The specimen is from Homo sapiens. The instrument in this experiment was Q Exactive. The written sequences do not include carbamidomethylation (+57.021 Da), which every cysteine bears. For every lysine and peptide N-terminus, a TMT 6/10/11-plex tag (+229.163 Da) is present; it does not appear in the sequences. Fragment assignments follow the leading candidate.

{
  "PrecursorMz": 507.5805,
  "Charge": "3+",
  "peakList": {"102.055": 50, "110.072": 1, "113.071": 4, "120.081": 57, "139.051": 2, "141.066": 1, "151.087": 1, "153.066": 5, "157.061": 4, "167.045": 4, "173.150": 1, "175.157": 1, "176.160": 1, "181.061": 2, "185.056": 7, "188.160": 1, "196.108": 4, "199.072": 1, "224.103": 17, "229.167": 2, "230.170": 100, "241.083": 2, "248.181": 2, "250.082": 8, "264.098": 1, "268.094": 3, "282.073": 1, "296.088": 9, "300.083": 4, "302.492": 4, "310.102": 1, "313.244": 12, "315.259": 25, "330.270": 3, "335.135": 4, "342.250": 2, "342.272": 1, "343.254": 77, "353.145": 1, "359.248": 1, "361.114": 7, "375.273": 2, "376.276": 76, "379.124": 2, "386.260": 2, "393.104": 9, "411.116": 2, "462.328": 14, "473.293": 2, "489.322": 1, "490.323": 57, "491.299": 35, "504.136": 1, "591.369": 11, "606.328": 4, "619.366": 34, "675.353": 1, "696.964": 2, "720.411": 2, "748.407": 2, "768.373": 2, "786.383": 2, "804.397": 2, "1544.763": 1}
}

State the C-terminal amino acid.
It is lysine (K).

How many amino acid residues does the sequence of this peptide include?
Peptide length = 8 residues.

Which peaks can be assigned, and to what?
102.055 (imm(E)); 120.081 (imm(F)); 230.170 (intact tag); 315.259 (a1); 343.254 (b1); 359.248 (y1-17); 376.276 (y1); 462.328 (a2); 473.293 (y2-18); 490.323 (b2); 491.299 (y2); 591.369 (a3); 606.328 (y3); 619.366 (b3); 675.353 (y4-98); 720.411 (a4); 748.407 (b4); 804.397 (y5-98)

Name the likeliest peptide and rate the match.
LFEES(+79.97)DDK
Match confidence: 0.99

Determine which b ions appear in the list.
b1, b2, b3 and b4.

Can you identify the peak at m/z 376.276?
That's y1 at m/z 376.276, in other words the last residue (K), charge 1+.

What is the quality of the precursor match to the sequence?
A theoretical m/z of 507.5810 puts the error at -1.1 ppm.

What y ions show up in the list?
y1, y2 and y3.